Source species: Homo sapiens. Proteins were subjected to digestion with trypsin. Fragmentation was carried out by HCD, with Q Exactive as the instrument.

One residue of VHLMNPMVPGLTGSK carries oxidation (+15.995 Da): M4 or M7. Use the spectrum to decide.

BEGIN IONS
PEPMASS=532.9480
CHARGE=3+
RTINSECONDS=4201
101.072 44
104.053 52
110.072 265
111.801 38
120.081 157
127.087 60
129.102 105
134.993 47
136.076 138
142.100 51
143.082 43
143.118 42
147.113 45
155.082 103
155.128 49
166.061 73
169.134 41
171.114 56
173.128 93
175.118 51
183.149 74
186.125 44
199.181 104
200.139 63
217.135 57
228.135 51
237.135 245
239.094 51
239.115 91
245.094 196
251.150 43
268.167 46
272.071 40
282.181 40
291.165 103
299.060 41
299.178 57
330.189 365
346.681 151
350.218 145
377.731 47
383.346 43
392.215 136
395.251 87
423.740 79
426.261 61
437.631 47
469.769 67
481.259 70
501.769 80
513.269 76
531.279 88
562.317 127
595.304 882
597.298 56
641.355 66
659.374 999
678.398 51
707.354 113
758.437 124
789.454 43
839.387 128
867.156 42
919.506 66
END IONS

The modification lies on M7, hence VHLMNPM(ox)VPGLTGSK. When tested against b6 2+ at 346.681, y10 2+ at 501.769 and b5 at 595.304, the placement at M7 holds and the placement at M4 does not.

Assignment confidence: firm
Fragment ions: 147.113 [y1]; 291.165 [y3]; 392.215 [y4]; 562.317 [y6]; 659.374 [y7]; 330.189 [y7 2+]; 758.437 [y8]; 501.769 [y10 2+]; 237.135 [b2]; 350.218 [b3]; 481.259 [b4]; 595.304 [b5]; 346.681 [b6 2+]; 839.387 [b7]; 129.102 [y1-H2O]; 641.355 [y7-H2O]; 469.769 [y10-CH4SO 2+]; 127.087 [internal-PG-CO]; 143.118 [internal-GL-CO]; 155.082 [internal-PG]; 171.114 [internal-GL]; 245.094 [internal-PM(ox)]; 251.150 [internal-HL]; 268.167 [internal-PGL]; 513.269 [internal-PGLTGS]; 104.053 [immonium M]; 110.072 [immonium H]